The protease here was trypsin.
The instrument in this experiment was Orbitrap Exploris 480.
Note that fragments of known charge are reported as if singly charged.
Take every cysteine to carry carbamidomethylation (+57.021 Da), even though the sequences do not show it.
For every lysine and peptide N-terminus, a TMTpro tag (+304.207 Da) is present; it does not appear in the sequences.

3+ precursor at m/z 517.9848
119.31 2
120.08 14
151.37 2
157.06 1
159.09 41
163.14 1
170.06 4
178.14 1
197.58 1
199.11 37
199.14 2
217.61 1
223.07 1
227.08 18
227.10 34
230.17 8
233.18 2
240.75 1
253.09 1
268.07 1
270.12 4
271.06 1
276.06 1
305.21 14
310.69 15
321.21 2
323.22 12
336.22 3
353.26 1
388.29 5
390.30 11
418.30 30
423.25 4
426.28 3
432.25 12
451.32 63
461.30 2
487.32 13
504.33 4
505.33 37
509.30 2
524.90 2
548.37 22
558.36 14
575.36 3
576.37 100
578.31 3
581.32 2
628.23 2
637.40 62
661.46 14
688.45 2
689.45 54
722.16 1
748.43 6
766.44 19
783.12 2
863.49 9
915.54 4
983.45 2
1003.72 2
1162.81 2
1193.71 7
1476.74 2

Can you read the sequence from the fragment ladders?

The precursor appears at m/z 517.9848 with charge 3+; its neutral mass is 1550.933 Da.

y ladder, starting at 19.018 for water plus a proton, read from the C-terminus:
y1 451.32: +432.30 = K(+304.21)
y2 637.40: +186.08 = W
y3 766.44: +129.04 = E
y4 863.49: +97.05 = P
Final y -> MH+: 688.45 = an unresolved gap

In the b series, reading runs from the N-terminus and begins at a proton (1.007):
b1 418.30: +417.29 = L/I with the terminal +304.21
b3 576.37: +158.07 = a gap consistent with A + S, or G + T
b4 689.45: +113.08 = L/I
b6 915.54: +226.09 = a gap consistent with E + P
The gap from the last b ion to the whole peptide (MH+, less water) is 618.39, which corresponds to a gap consistent with K(+304.21) + W

Sequence with mass gaps: L<158.07>LPEWK. L is written for L/I.

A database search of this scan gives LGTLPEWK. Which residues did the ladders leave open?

158.07 = GT (calculated 158.069)
Whole peptide: calculated 1550.932 Da, measured 1550.933.

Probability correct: 99%
Fragment annotation: 576.37 (b3+) | 451.32 (y1+) | 637.40 (y2+) | 689.45 (b4+) | 159.09 (W immonium) | 199.11 (internal PE-CO) | 227.10 (internal PE) | 418.30 (b1+) | 548.37 (a3+) | 766.44 (y3+) | 310.69 (y2-NH3++) | 558.36 (b3-H2O+) | 661.46 (a4+) | 305.21 (tag ion) | 432.25 (y4++) | 390.30 (a1+) | 863.49 (y4+) | 748.43 (y3-H2O+) | 915.54 (b6+) | 423.25 (y4-H2O++)